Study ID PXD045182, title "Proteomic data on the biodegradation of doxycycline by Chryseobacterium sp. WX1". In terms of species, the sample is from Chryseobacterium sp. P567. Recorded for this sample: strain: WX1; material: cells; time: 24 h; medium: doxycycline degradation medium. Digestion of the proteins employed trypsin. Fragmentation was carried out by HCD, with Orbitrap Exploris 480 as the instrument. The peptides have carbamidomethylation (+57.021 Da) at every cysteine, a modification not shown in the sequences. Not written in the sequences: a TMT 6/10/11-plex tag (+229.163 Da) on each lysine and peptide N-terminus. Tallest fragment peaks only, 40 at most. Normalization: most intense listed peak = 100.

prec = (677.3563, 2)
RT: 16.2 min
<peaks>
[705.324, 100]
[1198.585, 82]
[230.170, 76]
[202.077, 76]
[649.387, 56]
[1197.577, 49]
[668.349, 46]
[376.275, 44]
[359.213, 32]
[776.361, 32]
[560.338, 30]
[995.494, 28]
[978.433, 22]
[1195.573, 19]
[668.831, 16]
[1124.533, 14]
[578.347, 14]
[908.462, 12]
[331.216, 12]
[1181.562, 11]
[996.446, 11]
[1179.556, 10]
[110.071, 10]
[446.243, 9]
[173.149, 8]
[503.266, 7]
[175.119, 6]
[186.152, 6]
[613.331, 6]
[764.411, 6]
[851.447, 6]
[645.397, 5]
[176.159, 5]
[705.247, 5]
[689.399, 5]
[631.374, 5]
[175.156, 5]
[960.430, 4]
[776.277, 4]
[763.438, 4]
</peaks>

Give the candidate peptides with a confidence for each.
* ESGSDAW[+15.9949]K (probable)

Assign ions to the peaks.
b5 at 705.324; intact tag at 230.170; y3 at 649.387; precursor-H2O^2 at 668.349; y1 at 376.275; b1 at 359.213; b6 at 776.361; y2-H2O at 560.338; y7 at 995.494; b7 at 978.433; precursor-NH3^2 at 668.831; y2 at 578.347; y6 at 908.462; a1 at 331.216; b2 at 446.243; b3 at 503.266; y4 at 764.411; y5 at 851.447; y3-H2O at 631.374; b7-H2O at 960.430

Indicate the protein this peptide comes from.
aldehyde dehydrogenase (NAD(+)) (EG352_02380, A0A1Z3VZU3, Chryseobacterium indologenes), residues 483 to 490 (shared; other genes: 1).